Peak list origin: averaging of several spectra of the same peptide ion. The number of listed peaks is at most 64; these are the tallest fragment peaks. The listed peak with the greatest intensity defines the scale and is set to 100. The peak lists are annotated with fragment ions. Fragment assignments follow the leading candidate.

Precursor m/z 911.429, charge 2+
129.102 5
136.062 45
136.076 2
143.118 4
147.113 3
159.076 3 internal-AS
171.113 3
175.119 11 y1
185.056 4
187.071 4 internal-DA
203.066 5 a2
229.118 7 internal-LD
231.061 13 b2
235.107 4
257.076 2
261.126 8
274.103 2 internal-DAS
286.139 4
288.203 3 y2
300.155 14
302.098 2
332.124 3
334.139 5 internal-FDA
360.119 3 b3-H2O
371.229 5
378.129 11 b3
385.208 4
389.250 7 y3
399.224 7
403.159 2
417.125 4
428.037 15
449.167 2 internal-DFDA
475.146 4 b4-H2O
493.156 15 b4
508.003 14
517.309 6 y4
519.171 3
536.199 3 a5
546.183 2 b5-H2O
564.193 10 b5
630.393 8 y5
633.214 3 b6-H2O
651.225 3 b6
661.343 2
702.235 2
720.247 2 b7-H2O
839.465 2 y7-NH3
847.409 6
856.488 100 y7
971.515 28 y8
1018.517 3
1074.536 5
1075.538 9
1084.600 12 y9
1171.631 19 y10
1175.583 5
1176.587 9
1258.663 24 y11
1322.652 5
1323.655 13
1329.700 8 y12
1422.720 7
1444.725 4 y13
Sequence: DDFDASSLDPELQTLR, 0.99
Formula: C77H120N20O31
Monoisotopic mass: 1820.8428 Da
Cleavages seen: 13 of 15
Protein match: Putative beta-xylosidase (yagH, P77713)
Taxon: Escherichia coli

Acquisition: Organism: Escherichia coli. Fragmentation | HCD.